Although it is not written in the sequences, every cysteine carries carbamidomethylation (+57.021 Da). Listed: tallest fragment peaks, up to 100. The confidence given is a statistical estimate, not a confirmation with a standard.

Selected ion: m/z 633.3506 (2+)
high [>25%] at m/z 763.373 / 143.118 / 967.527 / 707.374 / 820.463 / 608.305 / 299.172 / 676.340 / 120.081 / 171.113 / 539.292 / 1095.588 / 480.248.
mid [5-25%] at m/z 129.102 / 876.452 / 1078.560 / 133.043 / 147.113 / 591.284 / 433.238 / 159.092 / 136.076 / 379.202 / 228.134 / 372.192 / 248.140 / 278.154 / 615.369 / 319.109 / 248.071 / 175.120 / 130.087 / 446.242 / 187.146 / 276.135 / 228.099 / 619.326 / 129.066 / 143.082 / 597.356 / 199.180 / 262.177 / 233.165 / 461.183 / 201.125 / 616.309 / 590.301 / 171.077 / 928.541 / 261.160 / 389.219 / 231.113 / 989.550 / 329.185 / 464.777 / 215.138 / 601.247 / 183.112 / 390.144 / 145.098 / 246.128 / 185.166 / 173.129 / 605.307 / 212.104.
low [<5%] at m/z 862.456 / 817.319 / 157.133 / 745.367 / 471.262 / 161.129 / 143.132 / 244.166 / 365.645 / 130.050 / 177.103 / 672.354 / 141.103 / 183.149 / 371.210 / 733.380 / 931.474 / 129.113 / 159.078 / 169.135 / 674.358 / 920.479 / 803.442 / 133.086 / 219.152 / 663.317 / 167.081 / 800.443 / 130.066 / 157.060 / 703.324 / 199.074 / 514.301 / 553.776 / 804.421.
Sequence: AVQFLVQTTMK
Chance of being right: 99%
Also possible: none in contention
Mods: none
Formula: C57H96N14O16S
Explained intensity: 56%
Bonds covered: 9 of 10
Organism: Homo sapiens
Neutral mass: 1264.687 Da
Residues whose order the peaks leave open: A1-V2
What each peak is:
m/z 147.113: y1+
m/z 278.154: y2+
m/z 379.202: y3+
m/z 480.248: y4+
m/z 608.305: y5+
m/z 707.374: y6+
m/z 820.463: y7+
m/z 967.527: y8+
m/z 1095.588: y9+
m/z 171.113: b2+
m/z 299.172: b3+
m/z 446.242: b4+
m/z 129.102: y1-H2O+
m/z 130.087: y1-NH3+
m/z 590.301: y5-H2O+
m/z 591.284: y5-NH3+
m/z 803.442: y7-NH3+
m/z 1078.560: y9-NH3+
m/z 539.292: y9-H2O++
m/z 143.118: a2+
m/z 228.134: internal VQ
m/z 233.165: internal FL-CO
m/z 248.140: internal QF-CO
m/z 261.160: internal FL
m/z 276.135: internal QF
m/z 329.185: internal VQT
m/z 389.219: internal QFL
m/z 120.081: Imm-F

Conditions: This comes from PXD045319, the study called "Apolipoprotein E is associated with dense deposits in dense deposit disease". The sample under study is from Homo sapiens. Sample conditions: material: laser-microdissected glomeruli (FFPE kidney biopsy). Protein cleavage by trypsin.